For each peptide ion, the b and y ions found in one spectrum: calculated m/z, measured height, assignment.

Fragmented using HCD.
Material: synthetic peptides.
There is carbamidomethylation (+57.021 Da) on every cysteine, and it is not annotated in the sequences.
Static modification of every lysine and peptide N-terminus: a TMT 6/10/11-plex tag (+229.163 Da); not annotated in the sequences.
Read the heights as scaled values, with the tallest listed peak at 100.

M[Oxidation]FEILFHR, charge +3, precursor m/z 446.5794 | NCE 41
picco 156.593: 7 y2²⁺,
picco 175.119: 99 y1,
picco 230.127: 6 y3²⁺,
picco 312.178: 38 y2,
picco 377.206: 100 b1,
picco 459.246: 80 y3,
picco 524.274: 53 b2,
picco 572.330: 63 y4,
picco 653.317: 49 b3,
picco 685.414: 16 y5,
picco 766.401: 6 b4,
picco 814.457: 1 y6

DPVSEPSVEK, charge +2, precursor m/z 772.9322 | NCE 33
picco 345.197: 100 b1,
picco 376.276: 22 y1,
picco 394.739: 3 y5²⁺,
picco 442.250: 4 b2,
picco 505.318: 9 y2,
picco 541.318: 9 b3,
picco 600.837: 5 y9²⁺,
picco 604.387: 3 y3,
picco 628.350: 5 b4,
picco 691.419: 2 y4,
picco 757.393: 17 b5,
picco 788.472: 29 y5,
picco 917.514: 3 y6,
picco 941.478: 1 b7,
picco 1004.546: 5 y7,
picco 1040.546: 1 b8,
picco 1169.589: 2 b9,
picco 1200.667: 12 y9

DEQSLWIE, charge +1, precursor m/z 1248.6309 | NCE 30
picco 345.197: 14 b1,
picco 474.240: 19 b2,
picco 602.298: 29 b3,
picco 689.330: 52 b4,
picco 802.414: 100 b5,
picco 988.494: 95 b6,
picco 1101.578: 61 b7

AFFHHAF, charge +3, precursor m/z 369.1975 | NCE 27
picco 166.086: 61 y1,
picco 237.123: 11 y2,
picco 256.124: 5 y4²⁺,
picco 301.207: 69 b1,
picco 329.658: 3 y5²⁺,
picco 366.705: 9 b4²⁺,
picco 374.182: 20 y3,
picco 403.193: 1 y6²⁺,
picco 435.235: 40 b5²⁺,
picco 448.276: 79 b2,
picco 470.753: 17 b6²⁺,
picco 511.241: 14 y4,
picco 595.344: 52 b3,
picco 658.310: 3 y5,
picco 732.403: 100 b4

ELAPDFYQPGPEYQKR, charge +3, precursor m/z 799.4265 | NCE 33
picco 175.119: 20 y1,
picco 359.213: 68 b1,
picco 412.253: 10 y4²⁺,
picco 472.297: 61 b2,
picco 525.301: 5 y6²⁺,
picco 543.334: 96 b3,
picco 553.811: 4 y7²⁺,
picco 602.338: 29 y8²⁺,
picco 640.387: 3 b4,
picco 666.367: 4 y9²⁺,
picco 755.414: 100 b5,
picco 821.433: 9 y11²⁺,
picco 823.499: 10 y4,
picco 902.482: 39 b6,
picco 927.473: 4 y13²⁺,
picco 1049.594: 17 y6,
picco 1065.545: 13 b7,
picco 1106.616: 12 y7,
picco 1193.604: 5 b8,
picco 1203.668: 64 y8,
picco 1331.727: 3 y9,
picco 1494.790: 3 y10